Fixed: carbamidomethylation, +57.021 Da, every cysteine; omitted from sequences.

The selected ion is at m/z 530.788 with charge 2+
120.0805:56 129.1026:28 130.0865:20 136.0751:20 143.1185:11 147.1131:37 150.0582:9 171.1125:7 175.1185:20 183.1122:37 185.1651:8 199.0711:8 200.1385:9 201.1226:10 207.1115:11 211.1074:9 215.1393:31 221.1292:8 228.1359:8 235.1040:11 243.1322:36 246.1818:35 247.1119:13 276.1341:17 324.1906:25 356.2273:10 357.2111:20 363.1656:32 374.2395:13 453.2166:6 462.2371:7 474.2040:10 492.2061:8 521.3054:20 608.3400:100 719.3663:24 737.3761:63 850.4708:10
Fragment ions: [(120.0805, "immonium F"), (129.1026, "y1-H2O"), (130.0865, "y1-NH3"), (147.1131, "y1"), (183.1122, "a2"), (200.1385, "internal QV-CO"), (211.1074, "b2"), (215.1393, "internal LE-CO"), (228.1359, "internal QV"), (243.1322, "internal LE"), (246.1818, "y2"), (276.1341, "internal FQ"), (324.1906, "b3"), (356.2273, "y3-H2O"), (357.2111, "y3-NH3"), (363.1656, "internal SFQ"), (374.2395, "y3"), (462.2371, "internal SFQV"), (492.2061, "internal ESFQ"), (521.3054, "y4"), (608.3400, "y5"), (719.3663, "y6-H2O"), (737.3761, "y6"), (850.4708, "y7")]
Best hit: [Gln->pyro-Glu]-QVLESFQVK - 0.99
PTMs: cyclisation to pyroglutamate on the N-terminus | Intensity explained: 81% | Bond coverage: 7 of 8 | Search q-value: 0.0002 | Order not shown by the fragments: Q1-V2

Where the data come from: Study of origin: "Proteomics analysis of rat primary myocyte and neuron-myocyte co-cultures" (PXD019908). This sample is of Rattus norvegicus origin. Cleaved with trypsin. Instrument: Q Exactive.